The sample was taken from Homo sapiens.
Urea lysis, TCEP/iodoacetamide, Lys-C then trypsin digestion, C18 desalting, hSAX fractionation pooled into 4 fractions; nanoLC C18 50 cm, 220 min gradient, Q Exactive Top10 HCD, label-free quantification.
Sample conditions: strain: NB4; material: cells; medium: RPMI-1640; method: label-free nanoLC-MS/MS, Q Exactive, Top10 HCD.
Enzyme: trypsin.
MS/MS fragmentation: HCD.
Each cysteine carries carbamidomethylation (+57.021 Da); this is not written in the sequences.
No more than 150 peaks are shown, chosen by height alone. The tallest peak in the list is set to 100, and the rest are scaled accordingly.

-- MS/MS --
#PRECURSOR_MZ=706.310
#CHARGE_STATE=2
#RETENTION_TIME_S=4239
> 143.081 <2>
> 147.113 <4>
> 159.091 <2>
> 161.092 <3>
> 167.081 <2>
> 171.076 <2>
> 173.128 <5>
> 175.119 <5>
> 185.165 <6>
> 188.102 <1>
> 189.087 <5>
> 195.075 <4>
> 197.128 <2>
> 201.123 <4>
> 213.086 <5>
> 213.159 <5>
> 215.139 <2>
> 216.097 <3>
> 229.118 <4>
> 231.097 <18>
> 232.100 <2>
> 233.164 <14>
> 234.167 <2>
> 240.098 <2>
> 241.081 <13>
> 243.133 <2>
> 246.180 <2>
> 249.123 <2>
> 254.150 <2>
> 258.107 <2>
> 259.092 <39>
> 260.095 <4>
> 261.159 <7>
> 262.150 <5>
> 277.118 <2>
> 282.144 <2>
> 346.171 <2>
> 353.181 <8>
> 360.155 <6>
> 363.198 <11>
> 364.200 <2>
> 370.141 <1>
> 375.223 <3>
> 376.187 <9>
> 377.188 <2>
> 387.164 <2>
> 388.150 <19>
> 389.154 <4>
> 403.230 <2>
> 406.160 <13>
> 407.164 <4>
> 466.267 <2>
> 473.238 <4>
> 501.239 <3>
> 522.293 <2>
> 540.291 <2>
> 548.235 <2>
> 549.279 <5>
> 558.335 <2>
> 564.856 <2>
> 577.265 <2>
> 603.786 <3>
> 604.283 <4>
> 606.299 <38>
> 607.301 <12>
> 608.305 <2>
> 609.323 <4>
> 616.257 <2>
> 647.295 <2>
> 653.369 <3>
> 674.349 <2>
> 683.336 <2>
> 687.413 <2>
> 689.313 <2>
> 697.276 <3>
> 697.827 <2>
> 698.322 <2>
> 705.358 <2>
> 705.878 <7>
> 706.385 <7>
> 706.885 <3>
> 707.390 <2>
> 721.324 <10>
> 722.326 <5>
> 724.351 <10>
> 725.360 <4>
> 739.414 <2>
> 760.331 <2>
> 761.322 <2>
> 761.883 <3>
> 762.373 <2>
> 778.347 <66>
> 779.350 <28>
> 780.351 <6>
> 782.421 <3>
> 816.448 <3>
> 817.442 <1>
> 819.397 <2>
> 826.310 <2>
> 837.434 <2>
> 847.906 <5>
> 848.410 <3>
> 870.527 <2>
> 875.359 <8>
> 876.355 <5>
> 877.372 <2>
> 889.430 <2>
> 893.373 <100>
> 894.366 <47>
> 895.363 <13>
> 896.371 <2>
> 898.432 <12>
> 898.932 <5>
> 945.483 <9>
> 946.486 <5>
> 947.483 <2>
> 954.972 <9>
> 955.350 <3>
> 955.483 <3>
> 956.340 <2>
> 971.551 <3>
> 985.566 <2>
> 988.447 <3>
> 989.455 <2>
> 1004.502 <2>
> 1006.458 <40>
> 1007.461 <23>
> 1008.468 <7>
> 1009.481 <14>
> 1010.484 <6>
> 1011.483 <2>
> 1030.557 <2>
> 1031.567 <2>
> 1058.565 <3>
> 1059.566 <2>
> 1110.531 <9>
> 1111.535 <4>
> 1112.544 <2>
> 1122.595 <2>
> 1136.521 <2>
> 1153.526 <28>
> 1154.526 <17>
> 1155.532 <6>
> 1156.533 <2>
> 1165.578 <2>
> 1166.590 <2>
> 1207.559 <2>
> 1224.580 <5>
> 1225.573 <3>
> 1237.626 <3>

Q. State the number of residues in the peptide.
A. Residues: 12.

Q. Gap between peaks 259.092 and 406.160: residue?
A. Spacing 147.068 -> phenylalanine (F), residue mass 147.068.

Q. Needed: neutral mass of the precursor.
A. The neutral mass is 1410.605 Da, from (m/z − 1.00728) × 2.

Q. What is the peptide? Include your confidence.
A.
1. EQ[Deamidated]FLDGDGWTSR 0.99

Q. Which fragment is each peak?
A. Imm-W = 159.091 | int TS-CO = 161.092 | int TS-H2O = 171.076 | y1 = 175.119 | int TS = 189.087 | int LD-CO = 201.123 | int LD = 229.118 | a2 = 231.097 | a2 M+1 = 232.100 | int FL-CO = 233.164 | int FL-CO M+1 = 234.167 | b2-H2O = 241.081 | int Q[Deamidated]F-CO = 249.123 | b2 = 259.092 | b2 M+1 = 260.095 | int FL = 261.159 | y2 = 262.150 | int Q[Deamidated]F = 277.118 | y3-NH3 = 346.171 | y3 = 363.198 | y3 M+1 = 364.200 | int FLD = 376.187 | int FLD M+1 = 377.188 | b3-H2O = 388.150 | b3-H2O M+1 = 389.154 | b3 = 406.160 | b3 M+1 = 407.164 | b4-H2O = 501.239 | y4 = 549.279 | y10++ = 577.265 | y5 = 606.299 | y5 M+1 = 607.301 | y5 M+2 = 608.305 | b5-H2O = 616.257 | y6 = 721.324 | y6 M+1 = 722.326 | y7-H2O = 760.331 | y7-NH3 = 761.322 | y7 = 778.347 | y7 M+1 = 779.350 | y7 M+2 = 780.351 | y8-H2O = 875.359 | y8-H2O M+1 = 876.355 | y8 = 893.373 | y9-H2O = 988.447 | y9-H2O M+1 = 989.455 | y9 = 1006.458 | y9 M+1 = 1007.461 | y9 M+2 = 1008.468 | y10 = 1153.526 | y10 M+1 = 1154.526 | y10 M+2 = 1155.532 | y10 M+3 = 1156.533

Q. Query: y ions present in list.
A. y1, y2, y3, y4, y5, y6, y7, y8, y9 and y10.

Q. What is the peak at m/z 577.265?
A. m/z 577.265 is due to y10++, that is, the last 10 residues (FLDGDGWTSR), charge 2+.

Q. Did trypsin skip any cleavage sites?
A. There are none.